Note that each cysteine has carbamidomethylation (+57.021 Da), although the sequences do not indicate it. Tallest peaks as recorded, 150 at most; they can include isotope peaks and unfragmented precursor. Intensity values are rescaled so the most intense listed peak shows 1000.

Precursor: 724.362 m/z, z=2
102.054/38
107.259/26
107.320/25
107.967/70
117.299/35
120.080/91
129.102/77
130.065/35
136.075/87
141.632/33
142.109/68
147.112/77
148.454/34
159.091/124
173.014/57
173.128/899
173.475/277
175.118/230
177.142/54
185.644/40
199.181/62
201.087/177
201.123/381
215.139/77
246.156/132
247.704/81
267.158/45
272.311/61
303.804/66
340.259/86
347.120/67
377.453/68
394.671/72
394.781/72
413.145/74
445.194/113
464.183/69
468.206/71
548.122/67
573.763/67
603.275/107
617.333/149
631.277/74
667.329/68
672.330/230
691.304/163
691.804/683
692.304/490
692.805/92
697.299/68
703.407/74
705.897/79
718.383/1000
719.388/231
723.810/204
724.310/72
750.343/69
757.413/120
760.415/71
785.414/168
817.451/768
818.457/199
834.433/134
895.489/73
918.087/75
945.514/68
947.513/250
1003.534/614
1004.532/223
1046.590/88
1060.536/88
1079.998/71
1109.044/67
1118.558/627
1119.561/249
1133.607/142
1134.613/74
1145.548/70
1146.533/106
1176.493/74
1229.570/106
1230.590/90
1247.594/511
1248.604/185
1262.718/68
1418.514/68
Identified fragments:
718.383  y5
173.128  a2
817.451  y6
1118.558  y8
1003.534  y7
1247.594  y9
201.123  b2
1119.561  y8 iso1
719.388  y5 iso1
175.118  y1
672.330  y10-NH3^2
1004.532  y7 iso1
818.457  y6 iso1
1248.604  y9 iso1
201.087  internal EA
617.333  y4
246.156  y2
159.091  W immonium
445.194  b4
603.275  a5
1229.570  y9-H2O
1230.590  y9-NH3
631.277  b5
102.054  E immonium
Sequence: SLEDWVTK[GG]EAR (0.99)
PTMs: a diglycine remnant of ubiquitin on K8
Explained intensity: 55%
Cleavages seen: 8 of 10
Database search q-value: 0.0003
Residues whose order the peaks leave open: S1-L2, K8-E9

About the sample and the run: The analysed material came from Mus musculus. Tissue ground in liquid nitrogen, lysed in 8 M urea with protease inhibitors and sonicated; proteins digested and ubiquitinated peptides enriched for label-free quantitative ubiquitomics on an Orbitrap Fusion. Sample conditions: material: liver tissue; health: tumour-adjacent tissue. Enzyme used for proteolysis: trypsin. Instrument: Orbitrap Fusion (fragmentation by HCD).